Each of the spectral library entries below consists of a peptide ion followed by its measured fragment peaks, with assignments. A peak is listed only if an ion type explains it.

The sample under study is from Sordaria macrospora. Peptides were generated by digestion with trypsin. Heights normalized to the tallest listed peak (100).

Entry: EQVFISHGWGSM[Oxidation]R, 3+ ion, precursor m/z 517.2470
> 110.069 [26] (immonium H)
> 120.081 [68] (immonium F)
> 158.093 [3] (y1-NH3)
> 173.128 [12] (int. IS-CO)
> 175.120 [21] (y1)
> 183.113 [3] (int. IS-H2O)
> 197.104 [7] (int. SH-CO)
> 201.123 [5] (int. IS)
> 219.150 [20] (int. VF-CO)
> 225.098 [31] (int. SH)
> 233.165 [36] (int. FI-CO)
> 240.097 [80] (b2-H2O)
> 241.082 [7] (b2-NH3)
> 247.144 [16] (int. VF)
> 258.108 [18] (b2)
> 261.161 [9] (int. FI)
> 282.119 [6] (int. SHG)
> 339.166 [38] (b3-H2O)
> 391.689 [14] (y7-CH4SO++)
> 402.209 [15] (y4-CH4SO)
> 423.687 [24] (y7++)
> 435.203 [13] (y8-CH4SO++)
> 466.208 [16] (y4)
> 467.202 [25] (y8++)
> 588.291 [18] (y5-CH4SO)
> 614.813 [7] (y11-CH4SO++)
> 645.310 [67] (y6-CH4SO)
> 646.815 [4] (y11++)
> 652.289 [17] (y5)
> 709.308 [100] (y6)
> 782.368 [15] (y7-CH4SO)
> 846.373 [12] (y7)
> 869.399 [42] (y8-CH4SO)
> 933.399 [28] (y8)
> 982.481 [8] (y9-CH4SO)
> 1046.481 [34] (y9)
> 1193.550 [35] (y10)
Estimated confidence: high

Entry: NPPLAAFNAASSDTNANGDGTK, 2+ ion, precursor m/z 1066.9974
> 147.113 [10] (y1)
> 183.149 [13] (int. PL-CO)
> 184.108 [51] (a2)
> 211.144 [14] (int. PL)
> 212.103 [33] (b2)
> 282.180 [20] (int. PLA)
> 291.144 [15] (b3-H2O)
> 292.128 [23] (b3-NH3)
> 305.181 [33] (y3)
> 308.196 [23] (int. PPL)
> 309.154 [28] (b3)
> 353.218 [15] (int. PLAA)
> 379.233 [33] (int. PPLA)
> 405.213 [21] (b4-NH3)
> 420.205 [7] (y4)
> 422.236 [28] (b4)
> 450.271 [15] (int. PPLAA)
> 459.222 [6] (y5-H2O)
> 465.278 [3] (a5)
> 476.249 [41] (b5-NH3)
> 477.232 [33] (y5)
> 493.277 [35] (b5)
> 500.283 [3] (int. PLAAF)
> 547.289 [46] (b6-NH3)
> 564.311 [20] (b6)
> 574.250 [5] (y6-NH3)
> 591.272 [25] (y6)
> 662.312 [27] (y7)
> 694.353 [19] (b7-NH3)
> 711.379 [20] (b7)
> 776.353 [11] (y8)
> 808.398 [5] (b8-NH3)
> 825.432 [4] (b8)
> 877.402 [60] (y9)
> 896.463 [6] (b9)
> 992.430 [26] (y10)
> 1009.962 [22] (y21++)
> 1058.487 [13] (precursor-NH3++)
> 1079.460 [43] (y11)
> 1149.466 [7] (y12-NH3)
> 1166.497 [100] (y12)
> 1220.523 [6] (y13-NH3)
> 1237.528 [92] (y13)
> 1239.551 [5] (b13-NH3)
> 1308.569 [64] (y14)
> 1422.599 [41] (y15)
> 1423.615 [70] (y15 iso1)
> 1552.651 [8] (y16-NH3)
> 1569.678 [56] (y16)
> 1623.693 [6] (y17-NH3)
> 1640.722 [49] (y17)
> 1711.745 [31] (y18)
> 1712.748 [41] (y18 iso1)
> 1824.821 [6] (y19)
> 1904.858 [5] (y20-NH3)
> 1921.886 [96] (y20)
> 2001.901 [40] (y21-NH3)
Estimated confidence: high

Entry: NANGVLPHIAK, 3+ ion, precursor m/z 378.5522
> 84.081 [14] (immonium K-NH3)
> 86.097 [80] (immonium L/I)
> 87.056 [35] (a1)
> 110.072 [11] (immonium H)
> 129.102 [29] (y1-H2O)
> 130.086 [8] (y1-NH3)
> 144.077 [4] (int. NG-CO)
> 147.113 [14] (y1)
> 157.097 [6] (int. GV)
> 169.060 [8] (b2-NH3)
> 172.071 [18] (int. NG)
> 183.150 [1] (int. LP-CO)
> 186.087 [19] (b2)
> 207.124 [2] (int. PH-CO)
> 211.144 [2] (int. LP)
> 218.149 [12] (y2)
> 223.154 [4] (int. HI-CO)
> 234.649 [3] (y4++)
> 235.118 [33] (int. PH)
> 243.109 [3] (int. ANG)
> 251.150 [10] (int. HI)
> 271.140 [17] (int. NGV)
> 283.103 [3] (b3-NH3)
> 283.176 [12] (y5++)
> 322.187 [2] (int. HIA)
> 331.234 [18] (y3)
> 339.719 [7] (y6++)
> 348.202 [19] (int. LPH)
> 419.239 [10] (int. PHIA)
> 461.285 [3] (int. LPHI)
> 468.292 [26] (y4)
> 565.345 [100] (y5)
> 678.430 [36] (y6)
> 777.499 [5] (y7)
Estimated confidence: high

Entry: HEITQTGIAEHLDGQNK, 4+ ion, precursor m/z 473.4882
> 143.118 [34] (int. GI-CO)
> 147.113 [22] (y1)
> 159.077 [5] (int. TG)
> 171.113 [27] (int. GI)
> 173.056 [7] (int. DG)
> 173.092 [9] (int. AE-CO)
> 201.087 [10] (int. AE)
> 215.139 [9] (int. IT)
> 232.119 [7] (b4-H2O++)
> 239.112 [15] (a2)
> 242.149 [7] (int. GIA)
> 244.129 [8] (y2-NH3)
> 249.096 [15] (b2-H2O)
> 251.151 [5] (int. HL)
> 261.157 [19] (y2)
> 267.108 [89] (b2)
> 296.147 [4] (b5-H2O++)
> 338.146 [20] (int. AEH)
> 352.197 [20] (a3)
> 362.181 [53] (b3-H2O)
> 366.178 [7] (int. HLD)
> 380.192 [68] (b3)
> 446.235 [40] (y4)
> 451.232 [25] (int. IAEH)
> 463.230 [81] (b4-H2O)
> 481.240 [33] (b4)
> 561.262 [55] (y5)
> 562.790 [5] (y10++)
> 609.301 [28] (b5)
> 674.344 [55] (y6)
> 749.359 [6] (b7-H2O)
> 811.400 [80] (y7)
> 922.428 [9] (y8-H2O)
> 940.446 [25] (y8)
> 993.472 [6] (y9-H2O)
> 1011.486 [100] (y9)
> 1181.587 [68] (y11)
> 1282.638 [17] (y12)
Estimated confidence: high

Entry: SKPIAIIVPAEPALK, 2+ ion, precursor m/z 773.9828
> 129.102 [28] (y1-H2O)
> 130.086 [2] (y1-NH3)
> 147.113 [2] (y1)
> 169.097 [4] (int. PA)
> 183.149 [31] (int. PI-CO)
> 185.165 [4] (int. IV-CO)
> 198.123 [2] (b2-H2O)
> 199.108 [2] (b2-NH3)
> 211.144 [18] (int. PI)
> 213.159 [2] (int. IV)
> 216.134 [14] (b2)
> 260.197 [4] (y2)
> 282.181 [51] (int. PIA)
> 296.161 [2] (b3-NH3)
> 298.140 [8] (int. PAE)
> 298.211 [7] (int. IAI)
> 381.253 [1] (int. IVPA)
> 395.265 [36] (int. PIAI)
> 397.281 [5] (int. AIIV)
> 409.244 [5] (b4-NH3)
> 410.276 [5] (y4-H2O)
> 426.270 [1] (b4)
> 428.287 [42] (y4)
> 466.231 [3] (int. PAEPA)
> 480.281 [3] (b5-NH3)
> 497.308 [5] (b5)
> 508.349 [21] (int. PIAII)
> 539.318 [2] (y5-H2O)
> 557.324 [2] (y5)
> 579.310 [7] (int. PAEPAL)
> 592.380 [1] (b6-H2O)
> 607.419 [14] (int. PIAIIV)
> 610.396 [8] (b6)
> 666.422 [6] (y13++)
> 707.412 [2] (y7-H2O)
> 723.476 [7] (b7)
> 725.420 [100] (y7)
> 824.489 [54] (y8)
> 937.573 [71] (y9)
> 1050.656 [41] (y10)
> 1119.675 [5] (b11)
> 1121.696 [56] (y11)
> 1234.765 [9] (y12)
> 1331.832 [27] (y13)
Estimated confidence: high